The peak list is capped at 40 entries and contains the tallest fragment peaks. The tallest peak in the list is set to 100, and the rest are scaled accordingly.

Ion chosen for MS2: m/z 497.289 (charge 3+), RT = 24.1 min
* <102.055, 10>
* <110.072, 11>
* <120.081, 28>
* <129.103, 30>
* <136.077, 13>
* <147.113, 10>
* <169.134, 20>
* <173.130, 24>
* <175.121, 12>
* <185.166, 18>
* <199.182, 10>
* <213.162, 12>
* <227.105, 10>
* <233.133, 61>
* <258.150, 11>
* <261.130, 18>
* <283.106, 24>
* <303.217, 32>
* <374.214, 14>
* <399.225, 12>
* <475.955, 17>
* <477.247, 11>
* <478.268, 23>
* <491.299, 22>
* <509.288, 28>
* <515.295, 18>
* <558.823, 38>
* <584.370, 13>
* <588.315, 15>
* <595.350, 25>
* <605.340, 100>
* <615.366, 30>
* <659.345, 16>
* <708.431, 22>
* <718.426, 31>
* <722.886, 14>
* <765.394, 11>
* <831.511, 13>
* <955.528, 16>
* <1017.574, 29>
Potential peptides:
  M[Oxidation]IIVGELINSTRK (confidence 80%)
  M[Oxidation]LIVGELINTSRK (confidence 15%)
More than one peptide fits the precursor and some of the fragments.
Neutral mass: 1488.845 Da
Fragment ions for the leading candidate: E immonium = 102.06, y1-H2O+ = 129.10, y1+ = 147.11, internal-IV-CO = 185.17, internal-IV = 213.16, a2+ = 233.13, b2+ = 261.13, y2+ = 303.22, b3+ = 374.21, internal-IVGE = 399.23, prec-CH4SO+++ = 475.96, y4+ = 491.30, y9++ = 509.29, y10++ = 558.82, y5-NH3+ = 588.32, b6-CH4SO+ = 595.35, y5+ = 605.34, y11++ = 615.37, b6+ = 659.35, b7-CH4SO+ = 708.43, y6+ = 718.43, y7+ = 831.51, y9+ = 1017.57

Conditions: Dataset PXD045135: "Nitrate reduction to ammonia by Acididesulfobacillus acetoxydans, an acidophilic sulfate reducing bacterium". The biological source of the sample is Acididesulfobacillus acetoxydans. The sample: strain: DSM 29876; material: cells; medium: anoxic basal medium with glycerol and yeast extract; time: mid-exponential phase; treatment: nitrate as electron acceptor (20 mM nitrate). For digestion, trypsin was used. Mass spectrometer Orbitrap Exploris 480, fragmentation HCD.